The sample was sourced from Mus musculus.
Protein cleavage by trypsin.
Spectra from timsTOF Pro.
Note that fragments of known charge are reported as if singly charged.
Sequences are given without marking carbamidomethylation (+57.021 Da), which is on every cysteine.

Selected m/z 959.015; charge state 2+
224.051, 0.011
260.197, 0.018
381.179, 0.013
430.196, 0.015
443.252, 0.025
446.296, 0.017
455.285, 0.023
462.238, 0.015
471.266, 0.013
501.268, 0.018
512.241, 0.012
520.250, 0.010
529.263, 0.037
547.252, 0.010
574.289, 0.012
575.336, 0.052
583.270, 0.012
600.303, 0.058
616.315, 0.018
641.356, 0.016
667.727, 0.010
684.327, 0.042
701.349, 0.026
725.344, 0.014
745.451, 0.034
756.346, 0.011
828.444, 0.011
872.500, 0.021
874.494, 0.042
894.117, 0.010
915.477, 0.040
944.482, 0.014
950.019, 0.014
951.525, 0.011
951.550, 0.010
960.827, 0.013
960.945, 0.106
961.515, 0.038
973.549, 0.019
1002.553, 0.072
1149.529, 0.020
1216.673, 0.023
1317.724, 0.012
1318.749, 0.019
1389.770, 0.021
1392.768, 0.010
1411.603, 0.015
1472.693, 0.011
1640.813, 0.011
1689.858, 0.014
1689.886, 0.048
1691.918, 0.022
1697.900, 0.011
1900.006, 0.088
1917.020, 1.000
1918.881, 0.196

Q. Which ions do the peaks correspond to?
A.
1917.020	prec
1002.553	y_9
600.303	b_6
575.336	y_5
1689.886	y_15
684.327	b_7-NH3
874.494	y_8
915.477	b_8
529.263	b_5
745.451	y_7
701.349	b_7
1216.673	y_10
501.268	a_5
260.197	y_2
446.296	y_4
430.196	b_4
950.019	prec-H2O++
583.270	b_6-NH3
1317.724	y_11
512.241	b_5-NH3
1640.813	b_15-NH3

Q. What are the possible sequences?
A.
* NLSDVATK(+86.04)QEGLESVLK - 0.90

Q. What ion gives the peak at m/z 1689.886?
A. It is y_15 at m/z 1689.886: the last 15 residues (SDVATKQEGLESVLK), charge 1+.

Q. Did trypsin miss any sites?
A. Missed cleavages: none.

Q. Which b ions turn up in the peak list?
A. b4, b5, b6, b7 and b8.

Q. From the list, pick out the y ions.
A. y2, y4, y5, y7, y8, y9, y10, y11 and y15.